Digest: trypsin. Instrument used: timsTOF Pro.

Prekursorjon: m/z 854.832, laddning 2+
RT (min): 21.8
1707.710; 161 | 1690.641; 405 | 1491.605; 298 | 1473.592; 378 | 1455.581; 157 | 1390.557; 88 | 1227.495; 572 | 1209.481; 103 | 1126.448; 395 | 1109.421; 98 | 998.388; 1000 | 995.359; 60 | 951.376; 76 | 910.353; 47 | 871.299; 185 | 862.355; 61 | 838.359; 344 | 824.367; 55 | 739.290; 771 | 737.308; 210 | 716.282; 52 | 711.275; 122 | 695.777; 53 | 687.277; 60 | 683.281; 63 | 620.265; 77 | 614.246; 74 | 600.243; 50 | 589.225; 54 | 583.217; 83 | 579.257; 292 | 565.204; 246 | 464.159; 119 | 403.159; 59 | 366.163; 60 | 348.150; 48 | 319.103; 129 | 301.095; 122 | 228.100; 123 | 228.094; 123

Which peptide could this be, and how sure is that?
GC[Carbamidomethyl]TYTQC[Carbamidomethyl]VC[Carbamidomethyl]SEESK
Estimated probability: 0.99
Other possibilities: none

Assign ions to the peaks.
y5	579.26
y6	739.29
y7	838.36
y8	998.39
y9	1126.45
y10	1227.50
y10 2+	614.25
y11	1390.56
y11 2+	695.78
y12	1491.61
b3	319.10
b5	583.22
b6	711.28
b7	871.30
y9-NH3	1109.42
y10-H2O	1209.48
y12-H2O	1473.59
y12-H2O 2+	737.31
b3-H2O	301.10
b4-H2O	464.16
b5-H2O	565.20
a6	683.28
internal TYT	366.16

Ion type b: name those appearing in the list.
b3, b5, b6 and b7.

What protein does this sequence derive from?
Alpha-2-macroglobulin-like protein 1 (LOC113107399, A0A6P6PWX2, Carassius auratus), residues 862 to 875; the same sequence is also encoded elsewhere (other genes: 20).

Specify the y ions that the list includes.
y5, y6, y7, y8, y9, y10, y11 and y12.

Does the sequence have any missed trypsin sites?
There are none.